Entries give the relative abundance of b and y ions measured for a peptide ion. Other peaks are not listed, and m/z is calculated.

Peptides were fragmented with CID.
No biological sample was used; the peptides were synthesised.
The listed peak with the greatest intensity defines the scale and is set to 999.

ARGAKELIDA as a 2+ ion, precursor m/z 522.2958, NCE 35
205.082  50 [y2]
228.146  30 [b2]
242.653  30 [b5 2+]
285.167  10 [b3]
307.174  30 [b6 2+]
318.166  40 [y3]
356.204  90 [b4]
363.716  200 [b7 2+]
408.727  20 [y8 2+]
420.259  769 [b8 2+]
431.250  30 [y4]
477.772  999 [b9 2+]
484.299  240 [b5]
486.777  320 [y9 2+]
560.293  60 [y5]
613.342  160 [b6]
688.388  20 [y6]
726.426  280 [b7]
816.446  30 [y8]
839.510  130 [b8]

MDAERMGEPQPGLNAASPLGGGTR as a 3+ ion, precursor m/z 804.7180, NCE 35
329.188  30 [y7 2+]
372.704  20 [y8 2+]
390.210  20 [y4]
447.154  60 [b4]
500.762  20 [y11 2+]
509.210  20 [b9 2+]
557.304  30 [y12 2+]
560.315  40 [y6]
573.239  160 [b10 2+]
585.815  10 [y13 2+]
603.255  40 [b5]
621.766  30 [b11 2+]
634.341  999 [y14 2+]
650.276  70 [b12 2+]
657.368  450 [y7]
698.371  60 [y15 2+]
706.818  410 [b13 2+]
734.296  60 [b6]
744.400  440 [y8]
746.897  629 [y16 2+]
763.840  260 [b14 2+]
791.317  120 [b7]
815.437  410 [y9]
834.877  350 [b16 2+]
839.929  20 [y18 2+]
878.393  360 [b17 2+]
886.474  230 [y10]
905.449  40 [y19 2+]
920.360  450 [b8]
926.919  20 [b18 2+]
983.500  110 [y20 2+]
1000.517  310 [y11]
1011.972  30 [b20 2+]
1017.413  50 [b9]
1040.483  20 [b21 2+]
1048.021  20 [y21 2+]
1068.994  30 [b22 2+]
1083.540  20 [y22 2+]
1113.601  20 [y12]
1119.518  20 [b23 2+]
1141.053  10 [y23 2+]
1145.471  490 [b10]
1170.623  20 [y13]
1267.675  150 [y14]
1299.546  10 [b12]
1412.630  20 [b13]

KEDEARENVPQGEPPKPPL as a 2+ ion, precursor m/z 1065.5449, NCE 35
326.207  160 [y3]
454.302  20 [y4]
551.355  20 [y5]
648.408  629 [y6]
729.353  30 [b6]
741.845  10 [b13 2+]
790.371  40 [b14 2+]
814.941  40 [y15 2+]
834.472  40 [y8]
838.897  10 [b15 2+]
858.395  40 [b7]
879.463  170 [y16 2+]
902.945  350 [b16 2+]
936.976  150 [y17 2+]
951.471  110 [b17 2+]
972.438  110 [b8]
999.998  20 [b18 2+]
1001.497  60 [y18 2+]
1071.506  240 [b9]
1158.652  30 [y11]
1168.559  10 [b10]
1272.695  30 [y12]
1296.618  80 [b11]
1353.639  50 [b12]
1401.737  20 [y13]
1482.682  999 [b13]
1579.735  30 [b14]
1628.875  20 [y15]
1804.882  440 [b16]